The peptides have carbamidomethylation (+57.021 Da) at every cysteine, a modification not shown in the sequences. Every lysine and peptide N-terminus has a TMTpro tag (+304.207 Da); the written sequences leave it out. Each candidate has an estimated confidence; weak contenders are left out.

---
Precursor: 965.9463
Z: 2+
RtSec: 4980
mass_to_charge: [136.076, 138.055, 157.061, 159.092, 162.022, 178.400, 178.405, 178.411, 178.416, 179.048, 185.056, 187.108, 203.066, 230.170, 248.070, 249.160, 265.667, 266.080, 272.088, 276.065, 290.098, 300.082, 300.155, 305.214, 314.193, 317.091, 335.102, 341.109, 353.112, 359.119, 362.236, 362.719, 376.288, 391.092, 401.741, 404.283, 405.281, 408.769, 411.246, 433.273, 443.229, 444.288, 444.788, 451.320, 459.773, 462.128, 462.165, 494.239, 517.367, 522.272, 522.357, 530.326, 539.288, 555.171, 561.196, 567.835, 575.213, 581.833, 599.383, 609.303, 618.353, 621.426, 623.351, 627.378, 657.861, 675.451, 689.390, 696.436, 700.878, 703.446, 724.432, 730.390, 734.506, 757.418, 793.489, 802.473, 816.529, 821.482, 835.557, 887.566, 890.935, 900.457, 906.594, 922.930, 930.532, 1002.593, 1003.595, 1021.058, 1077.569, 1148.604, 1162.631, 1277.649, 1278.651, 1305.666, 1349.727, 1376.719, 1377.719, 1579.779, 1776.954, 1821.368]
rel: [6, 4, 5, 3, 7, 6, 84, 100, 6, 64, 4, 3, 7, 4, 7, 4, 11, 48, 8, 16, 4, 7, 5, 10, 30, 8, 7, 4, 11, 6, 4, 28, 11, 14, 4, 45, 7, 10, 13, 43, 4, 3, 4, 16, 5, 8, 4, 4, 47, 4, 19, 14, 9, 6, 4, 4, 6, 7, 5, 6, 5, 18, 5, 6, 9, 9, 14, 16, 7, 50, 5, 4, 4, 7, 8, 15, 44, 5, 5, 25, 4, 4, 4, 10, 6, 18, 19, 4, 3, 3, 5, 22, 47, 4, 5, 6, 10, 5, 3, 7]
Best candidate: VLWLADCDVSDSSC, 99%
Modifications: only the fixed ones; Chemical formula: C75[13C]7H128N18[15N]2O29S2; Error: +0.4 ppm; Organism: Homo sapiens; Residues the ladder does not order: S10-D11
Peak labels: 159.092 [imm(W)], 179.048 [y1], 248.070 [y2-H2O], 266.080 [y2], 272.088 [internal SDS-H2O], 290.098 [internal SDS], 300.155 [internal LAD], 305.214 [tag ion], 335.102 [y3-H2O], 353.112 [y3], 376.288 [a1], 391.092 [internal DCD], 404.283 [b1], 462.128 [internal ADCD], 462.165 [internal CDVS], 517.367 [b2], 555.171 [y5], 675.451 [a3], 703.446 [b3], 816.529 [b4], 887.566 [b5], 1002.593 [b6], 1003.595 [b6 13C], 1162.631 [b7], 1277.649 [b8], 1376.719 [b9]

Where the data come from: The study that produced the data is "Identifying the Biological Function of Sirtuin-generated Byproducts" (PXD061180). Species sampled: Homo sapiens. Sample conditions: strain: HCT116; material: cell lysate; extract: soluble fraction after 48-58 °C heat gradient; multiplexed treatments: water control, O-acetyl-ADP-ribose, ADP-ribose, nicotinamide, NAD, AMP (1 mM each). Enzyme used for proteolysis: trypsin. For these measurements the instrument was Orbitrap Fusion Lumos and fragmentation was done by HCD.